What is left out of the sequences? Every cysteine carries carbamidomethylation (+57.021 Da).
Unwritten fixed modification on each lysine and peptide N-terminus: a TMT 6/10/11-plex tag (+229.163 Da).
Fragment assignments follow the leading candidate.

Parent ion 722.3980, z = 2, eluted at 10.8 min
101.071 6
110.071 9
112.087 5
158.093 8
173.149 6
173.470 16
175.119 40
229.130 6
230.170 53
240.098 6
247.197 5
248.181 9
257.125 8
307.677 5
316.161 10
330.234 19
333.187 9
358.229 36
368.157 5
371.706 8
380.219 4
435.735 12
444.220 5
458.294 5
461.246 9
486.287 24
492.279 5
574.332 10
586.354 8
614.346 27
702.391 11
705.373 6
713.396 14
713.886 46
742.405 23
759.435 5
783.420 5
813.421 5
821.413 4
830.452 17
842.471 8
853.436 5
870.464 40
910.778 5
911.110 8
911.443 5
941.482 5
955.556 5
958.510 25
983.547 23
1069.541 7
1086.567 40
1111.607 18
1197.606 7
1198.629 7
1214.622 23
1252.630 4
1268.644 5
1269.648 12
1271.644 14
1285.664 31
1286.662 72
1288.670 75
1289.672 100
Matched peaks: 101.071: Imm-Q, 112.087: Imm-R-NH3, 158.093: y1-NH3, 175.119: y1, 229.130: y2-NH3, 230.170: whole tag, 257.125: internal QQ, 316.161: y3-NH3, 330.234: a1, 333.187: y3, 358.229: b1, 444.220: y4-NH3, 458.294: a2, 461.246: y4, 486.287: b2, 574.332: y5, 586.354: a3, 614.346: b3, 702.391: y6, 713.396: prec-H2O^2, 713.886: prec-NH3^2, 742.405: b4, 813.421: y7-NH3, 830.452: y7, 842.471: a5, 853.436: b5-NH3, 870.464: b5, 941.482: y8-NH3, 955.556: a6, 958.510: y8, 983.547: b6, 1069.541: y9-NH3, 1086.567: y9, 1111.607: b7, 1198.629: b8
Suggested sequence: QQQQQLQSAR - 99%
Modified residues: only the fixed ones; Theoretical neutral mass: 1442.7793 Da; Error: +1.5 ppm; Intensity explained: 56%; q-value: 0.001; Protein's organism: Chaetomium thermophilum; Neutral mass: 1442.781 Da; Stretches of unproven order: none

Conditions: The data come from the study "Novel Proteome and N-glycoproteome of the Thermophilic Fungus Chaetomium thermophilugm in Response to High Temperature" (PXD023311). Biological source: Thermochaetoides thermophila. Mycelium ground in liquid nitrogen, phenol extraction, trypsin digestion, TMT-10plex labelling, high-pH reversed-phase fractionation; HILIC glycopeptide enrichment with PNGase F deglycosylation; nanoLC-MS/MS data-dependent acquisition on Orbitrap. Sample details: strain: CGMCC 3.17990; material: mycelium; medium: CCM medium; time: 3 days growth; temperature: 30, 50 and 55 °C mixed in one TMT set; fraction: 3. Digestion was done with trypsin. Mass spectrometer Q Exactive Plus, fragmentation HCD.